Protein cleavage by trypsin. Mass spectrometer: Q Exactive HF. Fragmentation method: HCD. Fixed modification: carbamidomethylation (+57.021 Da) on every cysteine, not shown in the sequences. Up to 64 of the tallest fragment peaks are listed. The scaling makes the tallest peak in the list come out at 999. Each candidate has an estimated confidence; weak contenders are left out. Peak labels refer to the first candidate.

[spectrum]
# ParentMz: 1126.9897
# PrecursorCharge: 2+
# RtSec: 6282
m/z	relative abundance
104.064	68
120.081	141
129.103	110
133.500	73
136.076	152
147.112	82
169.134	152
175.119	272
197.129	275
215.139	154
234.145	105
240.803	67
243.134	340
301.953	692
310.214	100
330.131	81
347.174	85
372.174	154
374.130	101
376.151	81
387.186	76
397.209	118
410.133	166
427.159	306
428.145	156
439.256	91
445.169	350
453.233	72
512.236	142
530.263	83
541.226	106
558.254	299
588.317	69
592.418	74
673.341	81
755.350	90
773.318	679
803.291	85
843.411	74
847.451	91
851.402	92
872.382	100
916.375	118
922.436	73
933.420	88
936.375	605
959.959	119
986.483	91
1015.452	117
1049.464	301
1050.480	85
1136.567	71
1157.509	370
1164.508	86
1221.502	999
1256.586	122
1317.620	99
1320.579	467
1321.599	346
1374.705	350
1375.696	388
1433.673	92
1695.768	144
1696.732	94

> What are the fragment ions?
147.11 -> y1 +K | 234.15 -> y2 +S | 397.21 -> y3 +Y | 512.24 -> y4 +D | 773.32 -> y7 +GGM[Oxidation] | 936.38 -> y8 +Y | 1049.46 -> y9 +I | 1164.51 -> y10 +D | 1221.50 -> y11 +G | 1320.58 -> y12 +V | 1433.67 -> y13 +L | 374.13 -> b4 | 445.17 -> b5 +A | 558.25 -> b6 +I | 1317.62 -> b13 | 129.10 -> y1-H2O | 872.38 -> y8-CH4SO | 1157.51 -> y11-CH4SO | 1256.59 -> y12-CH4SO | 427.16 -> b5-H2O | 428.15 -> b5-NH3 | 541.23 -> b6-NH3 | 803.29 -> b8-NH3 | 916.38 -> b9-NH3 | 1015.45 -> b10-NH3 | 387.19 -> int SAID | 136.08 -> Imm-Y

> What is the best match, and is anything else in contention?
GDNSAIDM[Oxidation]LVGDIYGGM[Oxidation]DYSK
Certainty: very high